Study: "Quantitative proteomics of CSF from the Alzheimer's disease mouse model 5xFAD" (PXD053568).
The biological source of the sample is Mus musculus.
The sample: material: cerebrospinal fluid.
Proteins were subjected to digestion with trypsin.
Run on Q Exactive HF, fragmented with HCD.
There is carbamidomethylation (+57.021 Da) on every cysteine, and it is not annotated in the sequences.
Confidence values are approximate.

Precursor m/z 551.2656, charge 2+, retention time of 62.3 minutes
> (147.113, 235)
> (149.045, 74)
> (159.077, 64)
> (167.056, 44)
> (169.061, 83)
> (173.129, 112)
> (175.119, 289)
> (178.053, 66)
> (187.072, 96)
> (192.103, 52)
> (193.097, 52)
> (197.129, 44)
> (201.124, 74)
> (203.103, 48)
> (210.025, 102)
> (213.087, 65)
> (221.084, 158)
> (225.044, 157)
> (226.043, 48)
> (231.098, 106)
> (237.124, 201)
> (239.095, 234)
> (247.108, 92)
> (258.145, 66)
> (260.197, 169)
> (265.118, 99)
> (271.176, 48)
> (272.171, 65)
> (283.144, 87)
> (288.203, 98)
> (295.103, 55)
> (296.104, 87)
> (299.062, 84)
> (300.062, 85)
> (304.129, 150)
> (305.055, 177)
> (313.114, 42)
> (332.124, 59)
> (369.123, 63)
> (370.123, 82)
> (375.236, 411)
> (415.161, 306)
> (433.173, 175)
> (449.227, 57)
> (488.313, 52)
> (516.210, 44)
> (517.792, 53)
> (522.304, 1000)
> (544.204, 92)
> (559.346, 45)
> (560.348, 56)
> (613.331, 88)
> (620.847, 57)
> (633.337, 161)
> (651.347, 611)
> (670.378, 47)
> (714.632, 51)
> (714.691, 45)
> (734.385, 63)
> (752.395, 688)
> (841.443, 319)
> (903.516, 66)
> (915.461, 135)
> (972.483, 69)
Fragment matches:
y4	522.304
y6	752.395
y5	651.347
y3	375.236
y1	175.119
YT-CO internal	237.124
b4-H2O	433.173
y5-H2O	633.337
y7	915.461
SL-CO internal	173.129
TE internal	231.098
YT internal	265.118
y2	288.203
b2	187.072
YT-H2O internal	247.108
b2-H2O	169.061
SL internal	201.124
y8	972.483
TE-H2O internal	213.087
a2	159.077
y6-H2O	734.385
b3-H2O	332.124
y7-H2O++	449.227
TE-CO internal	203.103
y2-NH3	271.176
Ranked matches:
1. EGYTEFSLR - 99%
Calculated mass: 1100.5138 Da; Precursor mass error: +2.5 ppm; Backbone bonds with an ion: 8 of 8; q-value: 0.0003; Residues the ladder does not order: none